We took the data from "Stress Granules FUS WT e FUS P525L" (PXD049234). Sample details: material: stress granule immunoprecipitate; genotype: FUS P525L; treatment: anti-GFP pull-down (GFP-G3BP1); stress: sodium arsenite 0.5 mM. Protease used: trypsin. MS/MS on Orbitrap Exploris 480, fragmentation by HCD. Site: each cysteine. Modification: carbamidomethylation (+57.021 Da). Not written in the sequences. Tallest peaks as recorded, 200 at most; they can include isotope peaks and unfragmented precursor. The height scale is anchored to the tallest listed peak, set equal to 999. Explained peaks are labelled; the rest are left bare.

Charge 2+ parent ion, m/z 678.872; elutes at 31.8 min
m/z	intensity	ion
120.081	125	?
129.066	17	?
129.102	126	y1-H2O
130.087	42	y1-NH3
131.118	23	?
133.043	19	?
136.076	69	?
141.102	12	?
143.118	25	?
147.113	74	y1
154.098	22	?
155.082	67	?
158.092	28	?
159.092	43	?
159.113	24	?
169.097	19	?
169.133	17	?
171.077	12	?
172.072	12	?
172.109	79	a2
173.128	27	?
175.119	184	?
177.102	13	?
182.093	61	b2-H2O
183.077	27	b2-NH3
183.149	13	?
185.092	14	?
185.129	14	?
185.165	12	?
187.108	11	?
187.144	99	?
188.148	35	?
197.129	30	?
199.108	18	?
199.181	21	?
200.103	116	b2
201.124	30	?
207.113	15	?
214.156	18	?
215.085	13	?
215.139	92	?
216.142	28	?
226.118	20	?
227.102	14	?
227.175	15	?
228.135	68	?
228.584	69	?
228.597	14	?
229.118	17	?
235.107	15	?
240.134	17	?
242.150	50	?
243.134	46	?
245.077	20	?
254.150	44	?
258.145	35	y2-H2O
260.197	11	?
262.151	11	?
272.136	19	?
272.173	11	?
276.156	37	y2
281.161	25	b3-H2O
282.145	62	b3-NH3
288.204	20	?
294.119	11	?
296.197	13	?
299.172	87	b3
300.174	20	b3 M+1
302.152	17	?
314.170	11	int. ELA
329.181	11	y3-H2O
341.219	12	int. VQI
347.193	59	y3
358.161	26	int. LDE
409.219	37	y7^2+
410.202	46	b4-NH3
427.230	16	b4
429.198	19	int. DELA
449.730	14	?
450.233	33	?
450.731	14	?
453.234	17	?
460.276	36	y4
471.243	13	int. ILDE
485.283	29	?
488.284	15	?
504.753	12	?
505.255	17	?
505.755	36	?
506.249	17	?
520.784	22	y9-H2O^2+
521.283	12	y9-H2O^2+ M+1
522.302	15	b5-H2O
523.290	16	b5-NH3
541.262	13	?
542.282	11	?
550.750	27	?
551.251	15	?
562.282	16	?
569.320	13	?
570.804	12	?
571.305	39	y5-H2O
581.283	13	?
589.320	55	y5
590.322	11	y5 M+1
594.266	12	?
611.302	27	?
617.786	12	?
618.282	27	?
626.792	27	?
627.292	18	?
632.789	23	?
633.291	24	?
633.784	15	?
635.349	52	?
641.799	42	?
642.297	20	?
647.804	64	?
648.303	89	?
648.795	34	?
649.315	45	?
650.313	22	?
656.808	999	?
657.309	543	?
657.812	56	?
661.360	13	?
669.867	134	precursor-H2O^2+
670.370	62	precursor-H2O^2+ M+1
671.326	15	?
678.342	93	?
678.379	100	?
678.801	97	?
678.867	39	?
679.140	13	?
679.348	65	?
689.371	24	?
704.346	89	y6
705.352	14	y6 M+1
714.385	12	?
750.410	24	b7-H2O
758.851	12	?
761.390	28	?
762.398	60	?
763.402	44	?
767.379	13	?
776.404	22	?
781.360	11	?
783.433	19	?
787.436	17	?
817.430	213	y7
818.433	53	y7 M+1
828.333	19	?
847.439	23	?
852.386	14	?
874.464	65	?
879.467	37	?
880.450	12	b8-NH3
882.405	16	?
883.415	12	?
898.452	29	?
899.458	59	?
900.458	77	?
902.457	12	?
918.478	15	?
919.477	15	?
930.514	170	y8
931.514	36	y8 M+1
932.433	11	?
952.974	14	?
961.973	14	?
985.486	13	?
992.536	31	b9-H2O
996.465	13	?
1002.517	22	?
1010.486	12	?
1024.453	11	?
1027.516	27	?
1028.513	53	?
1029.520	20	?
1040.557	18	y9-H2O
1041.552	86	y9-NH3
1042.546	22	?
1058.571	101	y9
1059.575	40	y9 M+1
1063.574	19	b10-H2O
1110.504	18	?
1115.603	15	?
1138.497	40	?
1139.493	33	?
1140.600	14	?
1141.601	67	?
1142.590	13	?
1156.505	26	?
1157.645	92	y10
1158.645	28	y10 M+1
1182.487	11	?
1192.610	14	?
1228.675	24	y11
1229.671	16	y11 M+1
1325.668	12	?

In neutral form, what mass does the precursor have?
1355.729 Da = 2 × (m/z − 1.00728).

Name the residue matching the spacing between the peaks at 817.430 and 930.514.
With a residue mass of 113.084, leucine or isoleucine (L/I) matches the gap of 113.084.

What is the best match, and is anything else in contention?
QAVQILDELAEK
Assignment confidence: 0.99